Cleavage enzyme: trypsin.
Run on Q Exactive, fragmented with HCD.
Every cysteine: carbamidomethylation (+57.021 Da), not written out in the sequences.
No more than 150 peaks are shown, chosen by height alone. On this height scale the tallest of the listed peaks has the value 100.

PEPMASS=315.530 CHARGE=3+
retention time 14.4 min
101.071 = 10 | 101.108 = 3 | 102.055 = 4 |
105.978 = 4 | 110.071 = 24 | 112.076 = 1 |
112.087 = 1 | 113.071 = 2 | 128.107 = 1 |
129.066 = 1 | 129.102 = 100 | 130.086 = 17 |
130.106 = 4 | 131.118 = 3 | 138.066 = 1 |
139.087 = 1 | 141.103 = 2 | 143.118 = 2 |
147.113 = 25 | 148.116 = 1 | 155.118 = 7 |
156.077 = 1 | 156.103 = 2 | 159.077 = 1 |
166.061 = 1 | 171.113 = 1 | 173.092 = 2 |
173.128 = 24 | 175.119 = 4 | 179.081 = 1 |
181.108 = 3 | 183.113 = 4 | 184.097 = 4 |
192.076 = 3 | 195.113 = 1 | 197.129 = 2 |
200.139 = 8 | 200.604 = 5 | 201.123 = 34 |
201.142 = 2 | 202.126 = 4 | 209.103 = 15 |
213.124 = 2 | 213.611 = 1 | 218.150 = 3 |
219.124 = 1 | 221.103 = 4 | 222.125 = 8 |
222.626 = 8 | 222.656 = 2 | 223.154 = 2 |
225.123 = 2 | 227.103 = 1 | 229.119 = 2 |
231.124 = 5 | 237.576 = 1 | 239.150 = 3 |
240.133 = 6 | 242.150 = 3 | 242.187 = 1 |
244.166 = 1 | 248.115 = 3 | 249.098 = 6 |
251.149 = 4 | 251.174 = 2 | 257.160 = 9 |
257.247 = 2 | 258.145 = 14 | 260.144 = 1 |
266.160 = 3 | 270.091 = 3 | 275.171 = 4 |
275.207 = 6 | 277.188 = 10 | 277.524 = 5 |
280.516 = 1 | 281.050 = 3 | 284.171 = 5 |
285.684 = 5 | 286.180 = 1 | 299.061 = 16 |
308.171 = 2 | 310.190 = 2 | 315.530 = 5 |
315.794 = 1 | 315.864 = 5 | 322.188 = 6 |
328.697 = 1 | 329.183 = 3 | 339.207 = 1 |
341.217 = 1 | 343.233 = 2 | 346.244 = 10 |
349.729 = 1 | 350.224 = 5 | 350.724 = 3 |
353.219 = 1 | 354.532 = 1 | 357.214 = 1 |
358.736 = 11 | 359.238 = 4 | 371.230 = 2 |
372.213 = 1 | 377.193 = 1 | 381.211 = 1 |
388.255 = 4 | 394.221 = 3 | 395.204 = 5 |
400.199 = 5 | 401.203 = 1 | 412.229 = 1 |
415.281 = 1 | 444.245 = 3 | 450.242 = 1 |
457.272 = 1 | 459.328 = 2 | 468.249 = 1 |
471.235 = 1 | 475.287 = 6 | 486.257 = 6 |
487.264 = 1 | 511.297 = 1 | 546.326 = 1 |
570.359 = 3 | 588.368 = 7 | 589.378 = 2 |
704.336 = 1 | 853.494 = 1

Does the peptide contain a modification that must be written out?
No modifications to list.

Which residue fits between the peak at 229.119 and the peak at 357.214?
Spacing 128.095 -> lysine (K), residue mass 128.095.

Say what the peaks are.
147.113	y1
275.207	y2
346.244	y3
459.328	y4
588.368	y5
358.736	y6(2+)
415.281	y7(2+)
277.188	y7(3+)
229.119	b2
357.214	b3
486.257	b4
129.102	y1-18
130.086	y1-17
570.359	y5-18
285.684	y5-18(2+)
286.180	y5-17(2+)
349.729	y6-18(2+)
350.224	y6-17(2+)
339.207	b3-18
468.249	b4-18
201.123	a2
315.530	p(3+)
353.219	IKE-18 internal
371.230	IKE internal
101.108	imm(K)
102.055	imm(E)
130.106	y1-18 isotope
148.116	y1 isotope
202.126	a2 isotope
277.524	y7(3+) isotope
315.864	p(3+) isotope
350.724	y6-17(2+) isotope
359.238	y6(2+) isotope
487.264	b4 isotope

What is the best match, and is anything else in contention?
DIKEIAKK
Estimated probability: 98%